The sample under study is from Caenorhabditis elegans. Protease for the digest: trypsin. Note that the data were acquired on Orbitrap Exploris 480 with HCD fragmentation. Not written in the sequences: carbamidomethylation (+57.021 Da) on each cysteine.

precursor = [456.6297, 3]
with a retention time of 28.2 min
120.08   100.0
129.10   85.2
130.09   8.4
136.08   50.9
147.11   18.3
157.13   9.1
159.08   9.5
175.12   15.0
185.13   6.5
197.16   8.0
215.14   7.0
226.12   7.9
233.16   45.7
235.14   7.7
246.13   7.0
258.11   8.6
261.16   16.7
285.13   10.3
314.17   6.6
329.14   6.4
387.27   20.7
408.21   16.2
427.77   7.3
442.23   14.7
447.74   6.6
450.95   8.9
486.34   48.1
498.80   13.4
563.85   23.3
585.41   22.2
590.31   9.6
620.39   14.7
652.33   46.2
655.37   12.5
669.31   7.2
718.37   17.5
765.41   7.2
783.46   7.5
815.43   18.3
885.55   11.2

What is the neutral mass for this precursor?
In daltons, 1366.867, from (m/z − 1.00728) × 3.

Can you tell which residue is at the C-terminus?
Arginine, written R.

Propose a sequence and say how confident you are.
#1 KLLQGDKVVVLR | 99%

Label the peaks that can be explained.
175.12,y1
387.27,y3
486.34,y4
585.41,y5
885.55,y8
563.85,y10 2+
620.39,y11 2+
655.37,b6
783.46,b7
498.80,y9-NH3 2+
233.16,b4-H2O 2+
450.95,precursor-NH3 3+

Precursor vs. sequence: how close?
Calculated m/z: 456.6293; error: +0.9 ppm.

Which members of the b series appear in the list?
b6 and b7.